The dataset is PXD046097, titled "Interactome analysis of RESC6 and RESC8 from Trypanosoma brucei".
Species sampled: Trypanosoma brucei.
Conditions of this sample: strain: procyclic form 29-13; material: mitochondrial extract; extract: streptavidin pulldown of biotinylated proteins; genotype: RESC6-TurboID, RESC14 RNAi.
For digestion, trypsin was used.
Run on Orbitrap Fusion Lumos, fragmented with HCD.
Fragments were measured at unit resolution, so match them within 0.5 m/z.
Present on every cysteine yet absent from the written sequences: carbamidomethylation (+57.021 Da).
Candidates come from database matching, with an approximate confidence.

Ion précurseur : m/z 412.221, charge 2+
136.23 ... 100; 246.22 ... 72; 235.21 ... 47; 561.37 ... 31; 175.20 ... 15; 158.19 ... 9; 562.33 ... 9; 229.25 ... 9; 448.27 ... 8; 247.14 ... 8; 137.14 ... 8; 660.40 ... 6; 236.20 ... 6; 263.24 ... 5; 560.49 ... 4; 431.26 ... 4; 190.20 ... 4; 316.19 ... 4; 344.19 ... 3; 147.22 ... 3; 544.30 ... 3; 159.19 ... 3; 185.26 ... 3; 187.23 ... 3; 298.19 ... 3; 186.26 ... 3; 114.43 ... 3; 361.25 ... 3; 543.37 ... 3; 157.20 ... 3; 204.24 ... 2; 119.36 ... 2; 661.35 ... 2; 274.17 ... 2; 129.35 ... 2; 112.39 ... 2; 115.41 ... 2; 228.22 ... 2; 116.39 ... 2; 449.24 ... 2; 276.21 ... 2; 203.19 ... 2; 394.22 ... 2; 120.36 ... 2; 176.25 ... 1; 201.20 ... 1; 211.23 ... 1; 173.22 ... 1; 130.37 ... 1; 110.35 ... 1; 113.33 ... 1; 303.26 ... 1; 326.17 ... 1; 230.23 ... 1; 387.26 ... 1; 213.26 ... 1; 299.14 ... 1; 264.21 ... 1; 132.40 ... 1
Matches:
1. YVLSDAR (confident, 99%)
PTMs: none
Theoretical neutral mass: 822.4236 Da
Explained intensity: 54%
Bonds covered: 6 of 6
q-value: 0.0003
Protein: Uncharacterized protein (Tb10.26.0630, Q389K6)
Taxon: Trypanosoma brucei
Identified fragments: {"y2": 246.22, "a2": 235.21, "y5": 561.37, "y1": 175.20, "y1-NH3": 158.19, "y5 M+1": 562.33, "y2-NH3": 229.25, "y4": 448.27, "y6": 660.40, "b2": 263.24, "y4-NH3": 431.26, "y3-NH3": 344.19, "y5-NH3": 544.30, "y3": 361.25, "y5-H2O": 543.37, "y1-H2O": 157.20, "y6 M+1": 661.35, "y4 M+1": 449.24}